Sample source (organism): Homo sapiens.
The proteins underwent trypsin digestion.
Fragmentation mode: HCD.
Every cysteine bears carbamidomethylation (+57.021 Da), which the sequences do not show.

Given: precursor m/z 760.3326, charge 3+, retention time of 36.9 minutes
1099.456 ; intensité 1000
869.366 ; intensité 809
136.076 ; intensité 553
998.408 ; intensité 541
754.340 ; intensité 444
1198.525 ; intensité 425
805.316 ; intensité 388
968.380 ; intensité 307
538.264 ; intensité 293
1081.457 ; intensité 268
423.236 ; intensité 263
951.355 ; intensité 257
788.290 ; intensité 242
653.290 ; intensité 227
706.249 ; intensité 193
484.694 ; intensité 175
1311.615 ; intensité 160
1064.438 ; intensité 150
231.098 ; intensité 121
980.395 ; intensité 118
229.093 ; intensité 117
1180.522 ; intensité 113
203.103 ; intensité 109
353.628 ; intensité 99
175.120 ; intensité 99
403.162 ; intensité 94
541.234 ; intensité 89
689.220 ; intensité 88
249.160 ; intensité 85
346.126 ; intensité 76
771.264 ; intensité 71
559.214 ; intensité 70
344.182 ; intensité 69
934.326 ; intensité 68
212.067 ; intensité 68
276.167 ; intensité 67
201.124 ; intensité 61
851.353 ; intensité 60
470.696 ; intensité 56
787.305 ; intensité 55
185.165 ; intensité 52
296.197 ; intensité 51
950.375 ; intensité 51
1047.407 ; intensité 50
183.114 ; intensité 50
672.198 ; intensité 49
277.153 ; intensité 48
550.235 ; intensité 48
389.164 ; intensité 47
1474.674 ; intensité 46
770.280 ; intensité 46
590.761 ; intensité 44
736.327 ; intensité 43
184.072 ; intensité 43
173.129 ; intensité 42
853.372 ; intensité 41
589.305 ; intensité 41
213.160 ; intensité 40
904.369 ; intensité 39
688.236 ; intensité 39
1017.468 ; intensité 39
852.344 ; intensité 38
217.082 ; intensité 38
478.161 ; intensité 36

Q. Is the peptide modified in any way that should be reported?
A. Yes, specifically oxidation on M6.

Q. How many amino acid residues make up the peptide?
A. A total of 19 residues.

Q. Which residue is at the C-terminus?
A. Arginine (R).

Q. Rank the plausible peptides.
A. NNSDQM[+15.9949]VYIVTEDTDDFTR - 99%

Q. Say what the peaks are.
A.
136.08,imm(Y)
173.13,int(VT-CO)
175.12,y1
183.11,int(VT-H2O)
185.17,int(IV-CO)
201.12,int(VT)
203.10,int(TE-CO)
212.07,b2-NH3
213.16,int(IV)
217.08,int(DT)
229.09,b2
231.10,int(TE)
249.16,int(YI-CO)
276.17,y2
277.15,int(YI)
346.13,int(TED)
423.24,y3
478.16,int(SDQM[+15.9949])
538.26,y4
550.24,y9++
559.21,b5
590.76,y10-H2O++
653.29,y5
688.24,b6-H2O
689.22,b6-NH3
706.25,b6
736.33,y6-H2O
754.34,y6
787.31,b7-H2O
788.29,b7-NH3
805.32,b7
851.35,y7-H2O
852.34,y7-NH3
869.37,y7
950.38,b8-H2O
951.36,b8-NH3
968.38,b8
980.40,y8-H2O
998.41,y8
1017.47,b9-CH4SO
1064.44,b9-NH3
1081.46,b9
1099.46,y9
1180.52,b10
1198.53,y10
1311.62,y11
1474.67,y12

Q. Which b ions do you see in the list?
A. b2, b5, b6, b7, b8, b9 and b10.

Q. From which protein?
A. Phospholipid scramblase 4 (PLSCR4, Q9NRQ2), residues 147 to 165.

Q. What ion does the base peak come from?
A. What appears at m/z 1099.456 is y9, namely the last 9 residues (TEDTDDFTR), charge 1+.

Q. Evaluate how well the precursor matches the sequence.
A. The computed m/z is 760.3305; the error is therefore +2.8 ppm.